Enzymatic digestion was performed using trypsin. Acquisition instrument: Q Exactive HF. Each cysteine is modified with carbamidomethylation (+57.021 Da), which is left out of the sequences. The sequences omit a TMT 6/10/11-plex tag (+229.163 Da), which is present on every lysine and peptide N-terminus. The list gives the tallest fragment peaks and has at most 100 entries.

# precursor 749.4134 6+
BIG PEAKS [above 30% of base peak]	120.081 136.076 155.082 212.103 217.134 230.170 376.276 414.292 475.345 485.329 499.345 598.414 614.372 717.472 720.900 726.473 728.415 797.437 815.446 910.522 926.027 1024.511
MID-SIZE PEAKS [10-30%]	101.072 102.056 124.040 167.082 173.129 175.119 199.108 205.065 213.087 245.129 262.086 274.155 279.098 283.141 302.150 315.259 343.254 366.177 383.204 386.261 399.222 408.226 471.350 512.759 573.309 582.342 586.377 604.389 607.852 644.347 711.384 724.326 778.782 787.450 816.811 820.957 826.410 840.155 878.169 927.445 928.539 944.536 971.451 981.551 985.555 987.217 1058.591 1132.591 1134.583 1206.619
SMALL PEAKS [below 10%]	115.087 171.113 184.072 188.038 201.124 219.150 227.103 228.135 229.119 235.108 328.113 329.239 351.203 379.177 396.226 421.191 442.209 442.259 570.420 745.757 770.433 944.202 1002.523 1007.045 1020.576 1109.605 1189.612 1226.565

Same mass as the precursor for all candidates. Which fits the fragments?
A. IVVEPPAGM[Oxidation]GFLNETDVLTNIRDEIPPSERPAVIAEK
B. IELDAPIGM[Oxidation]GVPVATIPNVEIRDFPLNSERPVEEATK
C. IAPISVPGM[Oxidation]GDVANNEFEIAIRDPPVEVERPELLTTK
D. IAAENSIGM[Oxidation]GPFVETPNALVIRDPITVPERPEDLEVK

It is D, IAAENSIGM[Oxidation]GPFVETPNALVIRDPITVPERPEDLEVK. Count the b and y ions that match: 2 for A, 3 for B, 3 for C and 27 for D.

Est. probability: 0.99
Assignments:
m/z 376.28: y1
m/z 475.35: y2
m/z 604.39: y3
m/z 717.47: y4
m/z 1058.59: y7
m/z 607.85: y8 2+
m/z 720.90: y10 2+
m/z 770.43: y11 2+
m/z 820.96: y12 2+
m/z 926.03: y14 2+
m/z 745.76: y17 3+
m/z 778.78: y18 3+
m/z 840.16: y20 3+
m/z 878.17: y21 3+
m/z 910.52: y22 3+
m/z 944.20: y23 3+
m/z 987.22: y24 3+
m/z 343.25: b1
m/z 414.29: b2
m/z 485.33: b3
m/z 614.37: b4
m/z 728.42: b5
m/z 815.45: b6
m/z 928.54: b7
m/z 985.56: b8
m/z 1132.59: b9
m/z 1189.61: b10
m/z 586.38: y3-H2O
m/z 711.38: b5-NH3
m/z 797.44: b6-H2O
m/z 315.26: a1
m/z 787.45: a6
m/z 155.08: int. GP
m/z 171.11: int. IG
m/z 173.13: int. SI-CO
m/z 199.11: int. TP
m/z 201.12: int. SI
m/z 205.07: int. GM[Oxidation]
m/z 212.10: int. PN
m/z 213.09: int. DP
m/z 217.13: int. PF-CO
m/z 227.10: int. PE
m/z 229.12: int. VE
m/z 245.13: int. PF
m/z 262.09: int. GM[Oxidation]G
m/z 283.14: int. PNA
m/z 302.15: int. GPF
m/z 383.20: int. PER
m/z 396.23: int. PNAL
m/z 724.33: int. PERPED
m/z 102.06: E immonium
m/z 120.08: F immonium
m/z 230.17: whole tag
m/z 944.54: y23 3+ 13C